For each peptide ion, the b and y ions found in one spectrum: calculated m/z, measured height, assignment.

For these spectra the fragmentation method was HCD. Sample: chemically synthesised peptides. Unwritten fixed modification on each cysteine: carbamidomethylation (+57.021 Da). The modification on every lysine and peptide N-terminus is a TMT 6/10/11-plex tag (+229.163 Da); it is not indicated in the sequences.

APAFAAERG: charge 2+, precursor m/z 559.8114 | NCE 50
232.1404 51 y2
301.2073 100 b1
361.1830 16 y3
398.2601 18 b2
432.2201 12 y4
469.2972 95 b3
503.2572 15 y5
616.3656 73 b4
650.3256 12 y6
687.4027 30 b5
721.3628 13 y7
758.4398 6 b6
818.4155 27 y8

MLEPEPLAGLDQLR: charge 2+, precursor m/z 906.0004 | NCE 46
175.1190 44 y1
288.2030 7 y2
361.2107 100 b1
416.2616 50 y3
474.2948 38 b2
531.2885 4 y4
603.3373 42 b3
644.3726 2 y5
700.3901 4 b4
701.3940 6 y6
772.4312 6 y7
829.4327 24 b5
885.5153 2 y8
926.4855 1 b6
982.5680 16 y9
1039.5696 1 b7
1208.6633 8 y11

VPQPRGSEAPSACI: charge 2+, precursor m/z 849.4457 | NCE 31
292.1326 14 y2
329.2386 100 b1
363.1697 3 y3
540.8036 7 b8^2+
547.2545 13 y5
554.3500 6 b3
576.3221 7 b9^2+
618.2916 3 y6
624.8485 3 b10^2+
668.3646 5 b11^2+
685.3301 7 y13^2+
703.8831 9 b12^2+
783.8984 16 b13^2+
807.5038 1 b5
1080.6000 4 b8
1144.5415 4 y11
1151.6371 5 b9
1369.6528 29 y13
1406.7589 2 b12

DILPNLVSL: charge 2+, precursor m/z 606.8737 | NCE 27
132.1019 4 y1
219.1339 33 y2
318.2024 5 y3
458.2812 2 b2
571.3653 42 b3
642.3821 3 y6
782.4610 100 b5
868.5502 1 y8
895.5450 66 b6
994.6135 23 b7
1081.6455 1 b8

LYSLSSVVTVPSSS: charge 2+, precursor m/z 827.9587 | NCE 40
106.0499 4 y1
193.0819 19 y2
280.1139 18 y3
343.2543 71 b1
377.1667 80 y4
506.3176 42 b2
593.3496 92 b3
706.4337 53 b4
793.4657 63 b5
880.4977 100 b6
979.5662 45 b7
1078.6345 22 b8
1179.6823 11 b9

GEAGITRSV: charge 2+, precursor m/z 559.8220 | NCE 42
118.0863 10 y1
205.1183 27 y2
287.1917 15 b1
361.2194 7 y3
416.2343 30 b2
457.7665 29 b7^2+
462.2671 7 y4
487.2714 28 b3
501.2825 13 b8^2+
544.2928 100 b4
575.3511 1 y5
632.3726 7 y6
657.3769 46 b5
703.4097 21 y7
758.4246 12 b6
832.4523 4 y8

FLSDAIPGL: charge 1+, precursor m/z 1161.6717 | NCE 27
286.1761 2 y3
377.2386 3 b1
490.3227 4 b2
577.3547 2 b3
692.3817 16 b4
763.4188 36 b5
876.5028 100 b6
973.5556 1 b7
1030.5770 1 b8